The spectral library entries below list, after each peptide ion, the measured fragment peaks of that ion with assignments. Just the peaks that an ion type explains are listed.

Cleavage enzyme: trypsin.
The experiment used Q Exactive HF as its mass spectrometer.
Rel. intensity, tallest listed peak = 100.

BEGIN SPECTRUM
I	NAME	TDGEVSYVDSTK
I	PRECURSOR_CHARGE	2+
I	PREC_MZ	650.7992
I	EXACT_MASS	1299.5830
#m/z	rel. int.	ion
173.055	11	internal-DG
189.086	22	a2
217.082	66	b2
274.103	31	b3
335.193	22	y3
549.287	24	y5
799.383	100	y7
898.448	26	y8
END SPECTRUM
Probability: 99%